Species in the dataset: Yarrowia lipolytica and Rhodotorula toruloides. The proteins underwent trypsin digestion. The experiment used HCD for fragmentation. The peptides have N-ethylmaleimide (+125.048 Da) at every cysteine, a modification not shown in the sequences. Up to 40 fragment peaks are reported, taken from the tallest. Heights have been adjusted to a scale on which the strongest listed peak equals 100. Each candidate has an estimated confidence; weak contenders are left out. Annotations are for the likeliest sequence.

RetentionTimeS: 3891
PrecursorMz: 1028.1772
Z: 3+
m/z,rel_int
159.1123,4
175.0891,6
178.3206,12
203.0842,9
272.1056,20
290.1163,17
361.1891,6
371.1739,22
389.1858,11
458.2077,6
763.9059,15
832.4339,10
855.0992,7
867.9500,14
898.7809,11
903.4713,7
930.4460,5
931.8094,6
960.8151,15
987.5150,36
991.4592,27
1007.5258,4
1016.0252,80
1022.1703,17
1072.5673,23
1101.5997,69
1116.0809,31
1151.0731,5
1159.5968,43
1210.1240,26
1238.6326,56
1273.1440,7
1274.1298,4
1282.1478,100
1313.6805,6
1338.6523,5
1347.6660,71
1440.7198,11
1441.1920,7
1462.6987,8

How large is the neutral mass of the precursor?
Result 3081.510 Da; calc: (m/z − 1.00728) × 3.

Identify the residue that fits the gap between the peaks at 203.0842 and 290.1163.
They sit 87.0321 apart, and that matches serine (S) (residue mass 87.0320).

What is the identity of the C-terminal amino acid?
R, arginine.

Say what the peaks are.
175.09 -> a2 | 203.08 -> b2 | 272.11 -> b3-H2O | 290.12 -> b3 | 361.19 -> a4 | 371.17 -> b4-H2O | 389.19 -> b4 | 763.91 -> y15^2+ | 832.43 -> y16^2+ | 867.95 -> y17^2+ | 903.47 -> y18^2+ | 931.81 -> y29^3+ | 960.82 -> y30^3+ | 987.52 -> y20^2+ | 991.46 -> b21^2+ | 1016.03 -> y21^2+ | 1022.17 -> precursor-H2O^3+ | 1072.57 -> y22^2+ | 1101.60 -> y11 | 1116.08 -> y23^2+ | 1159.60 -> y24^2+ | 1210.12 -> y25^2+ | 1238.63 -> y26^2+ | 1273.14 -> y27-H2O^2+ | 1282.15 -> y27^2+ | 1313.68 -> y13 | 1338.65 -> y28-H2O^2+ | 1347.67 -> y28^2+ | 1440.72 -> y30^2+

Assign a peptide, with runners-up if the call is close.
1. AMSVMSGTSSLGPAAAHGRPDPFAGVTSPGLR - 0.99